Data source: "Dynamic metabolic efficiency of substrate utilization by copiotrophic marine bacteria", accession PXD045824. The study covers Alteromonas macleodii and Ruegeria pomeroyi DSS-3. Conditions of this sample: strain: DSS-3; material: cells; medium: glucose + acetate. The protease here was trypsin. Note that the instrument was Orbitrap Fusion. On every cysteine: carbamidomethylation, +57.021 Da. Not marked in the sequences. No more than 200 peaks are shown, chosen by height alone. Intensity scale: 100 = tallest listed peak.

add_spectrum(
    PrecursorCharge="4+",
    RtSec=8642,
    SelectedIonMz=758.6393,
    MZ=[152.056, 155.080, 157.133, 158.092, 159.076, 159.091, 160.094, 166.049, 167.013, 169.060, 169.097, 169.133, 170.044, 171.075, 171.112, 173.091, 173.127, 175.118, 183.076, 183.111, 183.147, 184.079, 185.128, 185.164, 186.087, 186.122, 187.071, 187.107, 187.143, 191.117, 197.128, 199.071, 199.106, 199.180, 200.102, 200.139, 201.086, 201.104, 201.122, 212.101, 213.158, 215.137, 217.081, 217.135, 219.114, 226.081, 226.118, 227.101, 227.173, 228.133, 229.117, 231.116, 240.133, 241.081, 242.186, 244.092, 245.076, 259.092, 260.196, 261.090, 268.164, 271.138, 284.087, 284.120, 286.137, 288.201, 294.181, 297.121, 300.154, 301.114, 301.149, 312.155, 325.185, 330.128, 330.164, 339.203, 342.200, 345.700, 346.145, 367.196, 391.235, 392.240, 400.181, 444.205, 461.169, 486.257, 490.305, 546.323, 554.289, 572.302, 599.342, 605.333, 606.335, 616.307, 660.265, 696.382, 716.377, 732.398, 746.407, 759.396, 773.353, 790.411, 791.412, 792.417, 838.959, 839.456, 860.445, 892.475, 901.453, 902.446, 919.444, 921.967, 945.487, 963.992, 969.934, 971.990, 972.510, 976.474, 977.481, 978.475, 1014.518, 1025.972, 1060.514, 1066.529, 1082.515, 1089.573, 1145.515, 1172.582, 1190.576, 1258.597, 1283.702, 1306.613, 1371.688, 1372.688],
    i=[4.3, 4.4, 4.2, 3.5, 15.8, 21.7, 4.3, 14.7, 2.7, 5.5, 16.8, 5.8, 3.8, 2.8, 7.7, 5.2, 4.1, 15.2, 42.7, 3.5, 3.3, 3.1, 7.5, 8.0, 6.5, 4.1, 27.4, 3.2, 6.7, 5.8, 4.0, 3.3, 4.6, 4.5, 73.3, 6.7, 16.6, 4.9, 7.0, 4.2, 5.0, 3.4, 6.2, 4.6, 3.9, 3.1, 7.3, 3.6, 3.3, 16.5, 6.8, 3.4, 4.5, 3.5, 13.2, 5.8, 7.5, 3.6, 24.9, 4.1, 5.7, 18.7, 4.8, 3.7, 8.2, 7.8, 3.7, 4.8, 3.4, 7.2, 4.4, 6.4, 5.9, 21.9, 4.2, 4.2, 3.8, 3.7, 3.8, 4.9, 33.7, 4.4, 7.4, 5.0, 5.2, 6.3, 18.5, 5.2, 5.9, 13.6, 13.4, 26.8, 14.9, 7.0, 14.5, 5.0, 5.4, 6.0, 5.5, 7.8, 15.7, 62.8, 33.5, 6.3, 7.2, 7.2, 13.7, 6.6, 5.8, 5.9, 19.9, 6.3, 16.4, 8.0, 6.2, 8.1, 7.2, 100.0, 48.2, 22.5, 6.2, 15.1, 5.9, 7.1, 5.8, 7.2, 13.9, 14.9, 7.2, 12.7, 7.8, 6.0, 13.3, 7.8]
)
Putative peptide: AQAEEMLKDEILKNLDTLGEGQDVMLK
Posterior probability: 99%
Molecular formula: C129H219N33O46S2 | Monoisotopic mass: 3030.5253 Da | Cleavages seen: 18 of 26 | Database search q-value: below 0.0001 | Source protein: fructose-bisphosphate aldolase (fda, Q5LS70) | Position in protein: 186-212 | Neutral mass: 3030.528 Da | Order not shown by the fragments: A1-Q2, E5-M6, D9-E10, K13-T17, L26-K27
Peak assignments: 260.196 y2 | 391.235 y3 | 490.305 y4 | 605.333 y5 | 367.196 y6(2+) | 790.411 y7 | 919.444 y8 | 976.474 y9 | 1089.573 y10 | 554.289 y15(3+) | 200.102 b2 | 271.138 b3 | 400.181 b4 | 660.265 b6 | 773.353 b7 | 901.453 b8 | 1145.515 b10 | 1258.597 b11 | 1371.688 b12 | 971.990 b17(2+) | 242.186 y2-H2O | 1172.582 y11-H2O | 183.076 b2-NH3 | 158.092 internal-GQ-CO | 159.076 internal-GE-CO | 169.060 internal-GE-H2O | 171.112 internal-LG | 173.091 internal-AE-CO | 186.087 internal-GQ | 187.071 internal-GE | 187.143 internal-TL-CO | 197.128 internal-TL-H2O | 199.071 internal-DT-H2O | 199.180 internal-IL-CO | 200.139 internal-NL-CO | 201.086 internal-AE | 201.122 internal-LD-CO | 215.137 internal-TL | 217.081 internal-DT | 227.173 internal-IL | 228.133 internal-NL | 229.117 internal-LD | 231.116 internal-VM | 241.081 internal-EE-H2O | 244.092 internal-QD | 245.076 internal-DE | 259.092 internal-EE | 261.090 internal-EM | 300.154 internal-LGE | 301.114 internal-GQD | 312.155 internal-LDT-H2O | 330.128 internal-AEE | 330.164 internal-LDT | 346.145 internal-DVM | 444.205 internal-NLDT | 461.169 internal-AEEM | 486.257 internal-LKDE | 184.079 b2-NH3 iso1 | 201.104 b2 iso1 | 392.240 y3 iso1 | 606.335 y5 iso1 | 791.412 y7 iso1 | 792.417 y7 iso2 | 977.481 y9 iso1 | 1372.688 b12 iso1